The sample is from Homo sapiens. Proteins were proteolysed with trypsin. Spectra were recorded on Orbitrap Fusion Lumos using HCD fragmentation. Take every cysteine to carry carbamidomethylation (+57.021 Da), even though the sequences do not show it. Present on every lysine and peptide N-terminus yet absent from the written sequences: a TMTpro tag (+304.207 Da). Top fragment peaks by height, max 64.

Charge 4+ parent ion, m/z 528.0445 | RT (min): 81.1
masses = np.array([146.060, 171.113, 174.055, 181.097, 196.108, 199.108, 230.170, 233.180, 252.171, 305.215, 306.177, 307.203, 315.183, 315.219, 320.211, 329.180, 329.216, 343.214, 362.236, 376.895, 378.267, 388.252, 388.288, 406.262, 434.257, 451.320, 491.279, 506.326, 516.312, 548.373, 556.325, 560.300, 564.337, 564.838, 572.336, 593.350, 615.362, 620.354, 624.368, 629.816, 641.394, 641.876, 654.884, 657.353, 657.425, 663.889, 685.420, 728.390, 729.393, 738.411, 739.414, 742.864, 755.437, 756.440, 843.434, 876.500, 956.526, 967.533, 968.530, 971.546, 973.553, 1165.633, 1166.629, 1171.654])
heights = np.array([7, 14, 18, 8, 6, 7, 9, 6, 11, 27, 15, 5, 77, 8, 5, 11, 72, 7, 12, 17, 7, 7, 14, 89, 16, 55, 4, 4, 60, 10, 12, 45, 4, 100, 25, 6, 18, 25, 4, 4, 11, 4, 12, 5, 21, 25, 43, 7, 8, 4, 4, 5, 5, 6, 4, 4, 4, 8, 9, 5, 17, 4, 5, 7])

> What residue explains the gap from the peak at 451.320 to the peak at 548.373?
A difference of 97.053 is observed; it matches proline (P), residue mass 97.053.

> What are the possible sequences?
TPS(ph)LPTPPTREPK
Confidence in the match: probable
Alternative assignments: none close

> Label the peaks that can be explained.
int PT-CO = 171.113 | int PT-H2O = 181.097 | int PT = 199.108 | whole tag = 305.215 | y7(3+) = 376.895 | a1 = 378.267 | b1 = 406.262 | y1 = 451.320 | y6(2+) = 516.312 | y2 = 548.373 | y7-NH3(2+) = 556.325 | y7(2+) = 564.838 | b3-H3PO4 = 572.336 | y8(2+) = 615.362 | y9-H2O(2+) = 654.884 | y9(2+) = 663.889 | b4-H3PO4 = 685.420

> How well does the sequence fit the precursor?
The calculated m/z is 528.0455, so the error is -1.9 ppm.

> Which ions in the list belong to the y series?
y1, y2, y6, y7, y8 and y9.